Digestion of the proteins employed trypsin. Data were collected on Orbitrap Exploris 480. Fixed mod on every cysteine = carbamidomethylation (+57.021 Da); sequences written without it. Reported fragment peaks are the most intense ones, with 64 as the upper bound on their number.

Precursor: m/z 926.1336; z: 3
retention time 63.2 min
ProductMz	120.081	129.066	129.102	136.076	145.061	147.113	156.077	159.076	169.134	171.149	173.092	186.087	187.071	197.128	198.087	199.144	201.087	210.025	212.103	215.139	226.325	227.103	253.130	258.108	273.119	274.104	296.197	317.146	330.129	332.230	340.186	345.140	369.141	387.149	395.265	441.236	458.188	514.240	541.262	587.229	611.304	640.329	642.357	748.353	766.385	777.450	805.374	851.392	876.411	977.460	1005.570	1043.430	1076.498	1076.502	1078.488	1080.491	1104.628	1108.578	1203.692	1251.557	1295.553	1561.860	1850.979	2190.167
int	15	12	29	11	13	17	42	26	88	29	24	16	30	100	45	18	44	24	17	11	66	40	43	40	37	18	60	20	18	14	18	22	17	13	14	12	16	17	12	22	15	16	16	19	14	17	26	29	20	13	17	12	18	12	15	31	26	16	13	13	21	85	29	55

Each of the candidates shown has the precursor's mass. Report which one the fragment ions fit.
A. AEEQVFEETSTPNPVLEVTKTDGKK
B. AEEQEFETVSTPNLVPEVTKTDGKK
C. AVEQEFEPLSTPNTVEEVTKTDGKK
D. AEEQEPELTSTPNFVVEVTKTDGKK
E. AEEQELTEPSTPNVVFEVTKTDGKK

(D)
b and y ion matches: 8 for A, 10 for B, 4 for C, 12 for D and 10 for E.

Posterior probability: 0.99
Fragment assignments: 120.08 (imm F), 129.10 (y1-H2O), 147.11 (y1), 173.09 (a2), 201.09 (b2), 274.10 (int(TDG)), 330.13 (b3), 332.23 (y3), 340.19 (int(PEL)), 369.14 (int(EEQ-H2O)), 387.15 (int(EEQ)), 441.24 (int(PELT)), 458.19 (b4), 587.23 (b5), 777.45 (y7), 1104.63 (y10), 1203.69 (y11), 1295.55 (b12-NH3), 1561.86 (y14), 1850.98 (y17), 2190.17 (y20)